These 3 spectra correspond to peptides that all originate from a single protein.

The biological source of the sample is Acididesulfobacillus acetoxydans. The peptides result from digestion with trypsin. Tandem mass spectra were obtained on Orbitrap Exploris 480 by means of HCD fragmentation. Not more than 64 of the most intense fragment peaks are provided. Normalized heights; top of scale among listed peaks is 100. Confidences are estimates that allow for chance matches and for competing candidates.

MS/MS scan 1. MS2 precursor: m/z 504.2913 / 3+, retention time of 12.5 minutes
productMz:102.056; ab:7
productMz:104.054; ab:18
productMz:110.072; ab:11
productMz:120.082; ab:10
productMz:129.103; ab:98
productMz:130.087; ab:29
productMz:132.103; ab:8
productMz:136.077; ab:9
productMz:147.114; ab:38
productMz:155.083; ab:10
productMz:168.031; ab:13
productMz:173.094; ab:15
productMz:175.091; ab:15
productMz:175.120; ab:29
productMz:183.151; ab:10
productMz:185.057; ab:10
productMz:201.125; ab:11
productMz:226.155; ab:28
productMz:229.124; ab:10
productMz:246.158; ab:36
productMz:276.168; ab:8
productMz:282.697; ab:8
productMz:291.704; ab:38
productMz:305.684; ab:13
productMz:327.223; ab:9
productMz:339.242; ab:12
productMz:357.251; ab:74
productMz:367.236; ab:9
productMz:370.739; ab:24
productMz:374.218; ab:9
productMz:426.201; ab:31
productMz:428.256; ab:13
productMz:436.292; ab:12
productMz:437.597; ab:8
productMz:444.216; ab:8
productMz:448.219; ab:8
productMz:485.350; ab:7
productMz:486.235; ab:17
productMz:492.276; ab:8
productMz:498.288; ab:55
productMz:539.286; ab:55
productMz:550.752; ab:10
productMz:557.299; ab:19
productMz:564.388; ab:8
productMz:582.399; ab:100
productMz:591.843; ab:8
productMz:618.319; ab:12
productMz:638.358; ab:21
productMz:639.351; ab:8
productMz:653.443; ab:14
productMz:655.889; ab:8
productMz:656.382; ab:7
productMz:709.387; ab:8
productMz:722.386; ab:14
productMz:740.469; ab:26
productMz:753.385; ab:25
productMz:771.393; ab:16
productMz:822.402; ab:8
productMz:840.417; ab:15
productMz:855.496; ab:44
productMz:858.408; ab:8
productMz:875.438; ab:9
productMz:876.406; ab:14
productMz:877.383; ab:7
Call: EAKDLVDSAPKPIK - near certain
Identified fragments: y1 (147.114), y3 (357.251), y4 (485.350), y5 (582.399), y5++ (291.704), y6 (653.443), y6++ (327.223), y7 (740.469), y7++ (370.739), y8 (855.496), y8++ (428.256), y11++ (591.843), y12++ (655.889), y12+++ (437.597), b4 (444.216), b5 (557.299), b7 (771.393), y1-H2O (129.103), y1-NH3 (130.087), y3-H2O (339.242), b4-H2O (426.201), b5-H2O (539.286), b6-H2O (638.358), b7-H2O (753.385), b8-H2O (840.417), a1 (102.056), a2 (173.094), prec-H2O+++ (498.288), int PK (226.155), int PKPI (436.292)

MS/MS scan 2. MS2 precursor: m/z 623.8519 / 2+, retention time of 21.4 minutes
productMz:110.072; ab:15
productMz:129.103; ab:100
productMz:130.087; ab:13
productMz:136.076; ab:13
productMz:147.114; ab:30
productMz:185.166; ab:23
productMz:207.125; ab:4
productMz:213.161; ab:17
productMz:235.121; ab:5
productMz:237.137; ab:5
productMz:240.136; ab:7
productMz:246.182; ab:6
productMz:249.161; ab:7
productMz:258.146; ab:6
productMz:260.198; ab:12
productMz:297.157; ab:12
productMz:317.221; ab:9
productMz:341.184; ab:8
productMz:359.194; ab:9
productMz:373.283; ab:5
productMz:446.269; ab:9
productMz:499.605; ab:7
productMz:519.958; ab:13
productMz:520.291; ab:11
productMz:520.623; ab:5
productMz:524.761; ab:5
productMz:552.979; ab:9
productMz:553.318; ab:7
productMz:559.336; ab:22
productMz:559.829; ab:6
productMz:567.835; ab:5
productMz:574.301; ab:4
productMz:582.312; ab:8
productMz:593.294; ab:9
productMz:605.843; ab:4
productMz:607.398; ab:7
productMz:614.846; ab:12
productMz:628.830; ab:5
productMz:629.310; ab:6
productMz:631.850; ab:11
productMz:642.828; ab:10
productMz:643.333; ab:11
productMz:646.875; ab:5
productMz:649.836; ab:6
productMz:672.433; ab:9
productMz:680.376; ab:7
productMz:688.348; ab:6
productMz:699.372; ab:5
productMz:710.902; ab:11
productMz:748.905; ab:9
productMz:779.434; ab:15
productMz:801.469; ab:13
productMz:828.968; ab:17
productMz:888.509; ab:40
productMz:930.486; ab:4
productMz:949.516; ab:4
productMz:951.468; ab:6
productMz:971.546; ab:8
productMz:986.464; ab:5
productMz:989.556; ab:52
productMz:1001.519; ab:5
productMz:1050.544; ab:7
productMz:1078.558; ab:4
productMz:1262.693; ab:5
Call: (ac)-SKTSEIIEAVK - very likely; else SK(ac)TSEIIEAVK - long shot
The peaks do not settle the modification site.
Identified fragments (top candidate): y1 (147.114), y2 (246.182), y3 (317.221), y4 (446.269), y6 (672.433), y7 (801.469), y8 (888.509), y9 (989.556), b2 (258.146), b3 (359.194), b6 (688.348), b8 (930.486), b9 (1001.519), y1-H2O (129.103), y1-NH3 (130.087), y9-H2O (971.546), b2-H2O (240.136), b3-H2O (341.184), prec-H2O++ (614.846)

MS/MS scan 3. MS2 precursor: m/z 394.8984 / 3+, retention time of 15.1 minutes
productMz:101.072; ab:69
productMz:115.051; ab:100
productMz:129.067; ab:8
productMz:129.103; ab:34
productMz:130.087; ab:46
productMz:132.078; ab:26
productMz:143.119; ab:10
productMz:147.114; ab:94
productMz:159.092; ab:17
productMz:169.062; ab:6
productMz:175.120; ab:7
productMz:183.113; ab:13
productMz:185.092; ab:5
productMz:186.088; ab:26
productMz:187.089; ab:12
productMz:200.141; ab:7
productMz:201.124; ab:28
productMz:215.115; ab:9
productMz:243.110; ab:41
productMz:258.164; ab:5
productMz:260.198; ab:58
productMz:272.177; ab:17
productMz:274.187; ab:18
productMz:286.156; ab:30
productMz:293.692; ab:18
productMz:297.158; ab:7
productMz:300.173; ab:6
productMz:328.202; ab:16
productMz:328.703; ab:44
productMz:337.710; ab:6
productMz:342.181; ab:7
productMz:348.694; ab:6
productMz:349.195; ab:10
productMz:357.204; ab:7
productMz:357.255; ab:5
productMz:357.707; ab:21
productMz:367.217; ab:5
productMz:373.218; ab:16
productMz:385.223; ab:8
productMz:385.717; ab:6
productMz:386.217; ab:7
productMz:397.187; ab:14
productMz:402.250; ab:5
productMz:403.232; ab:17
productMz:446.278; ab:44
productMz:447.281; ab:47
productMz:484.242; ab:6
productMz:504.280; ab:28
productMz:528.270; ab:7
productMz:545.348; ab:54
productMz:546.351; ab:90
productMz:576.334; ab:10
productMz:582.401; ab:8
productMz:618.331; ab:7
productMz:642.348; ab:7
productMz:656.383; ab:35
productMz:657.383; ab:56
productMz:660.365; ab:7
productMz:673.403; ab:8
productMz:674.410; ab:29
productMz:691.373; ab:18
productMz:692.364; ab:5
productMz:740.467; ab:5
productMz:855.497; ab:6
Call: DLVDSAPKPIK - near certain
Identified fragments: y1 (147.114), y2 (260.198), y3 (357.255), y5 (582.401), y7 (740.467), y8 (855.497), y1-H2O (129.103), y1-NH3 (130.087), a2 (201.124)
Likely co-fragmented peptide: GGQVWIK, 2+, precursor 394.23. Ions: b2 (115.051), b3 (243.110), b4 (342.181), y3 (446.278), y4 (545.348), y5 (673.403)

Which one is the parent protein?
Large ribosomal subunit protein bL12 (rplL, A0A8S0WEH6).

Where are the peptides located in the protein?
SKTSEIIEAVK (2-12), EAKDLVDSAPKPIK (88-101), DLVDSAPKPIK (91-101).

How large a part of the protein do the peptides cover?
Of 126 residues, they cover 25 (20%).